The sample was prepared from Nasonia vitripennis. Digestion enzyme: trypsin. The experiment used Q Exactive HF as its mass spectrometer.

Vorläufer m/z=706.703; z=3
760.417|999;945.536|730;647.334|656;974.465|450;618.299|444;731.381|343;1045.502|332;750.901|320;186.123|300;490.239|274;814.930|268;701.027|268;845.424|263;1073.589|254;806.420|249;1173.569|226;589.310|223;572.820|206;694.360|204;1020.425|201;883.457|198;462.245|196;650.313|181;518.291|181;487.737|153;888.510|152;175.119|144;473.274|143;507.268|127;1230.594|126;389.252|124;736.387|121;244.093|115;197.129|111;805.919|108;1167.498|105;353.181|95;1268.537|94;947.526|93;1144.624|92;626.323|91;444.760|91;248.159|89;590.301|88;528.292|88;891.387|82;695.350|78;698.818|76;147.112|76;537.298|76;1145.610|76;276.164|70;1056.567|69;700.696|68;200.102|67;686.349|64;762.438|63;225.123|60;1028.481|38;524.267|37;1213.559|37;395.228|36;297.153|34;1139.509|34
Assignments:
ion	m/z
y1 +R	175.119
y2 +T	276.164
y3 +L	389.252
y4 +E	518.291
y5 +E	647.334
y6 +I	760.417
y7 +K	888.510
y7++	444.760
y8 +G	945.536
y8++	473.274
y9 +Q	1073.589
y9++	537.298
y10 +A	1144.624
y10++	572.820
y12++ +NE	694.360
y13++ +L	750.901
y14++ +Q	814.930
y15++ +H	883.457
y15+++	589.310
b2 +[-17.0265]-QL	225.123
b3 +Q	353.181
b4 +H	490.239
b5 +Q	618.299
b6 +L	731.381
b7 +N	845.424
b8 +E	974.465
b8++	487.737
b9 +A	1045.502
b10 +Q	1173.569
b11 +G	1230.594
b13++ +KI	736.387
y3-H2O++	186.123
y9-NH3	1056.567
y9-H2O++	528.292
y14-H2O++	805.919
y14-NH3++	806.420
b9-NH3	1028.481
b11-NH3	1213.559
a2	197.129
a4	462.245
a5	590.301
precursor-H2O+++	700.696
precursor-NH3+++	701.027
int. AQ	200.102
int. NE	244.093
int. LQHQ	507.268
ID: [-17.0265]-QLQHQLNEAQGKIEELTR
ID confidence: very strong, 99%
Modifications: cyclisation to pyroglutamate on the N-terminus | Formula: C90H148N28O31 | Intensity explained: 87% | Bond coverage: 16 of 17 | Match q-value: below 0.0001 | Measured neutral mass: 2117.087 Da | Stretches of unproven order: Q1-L2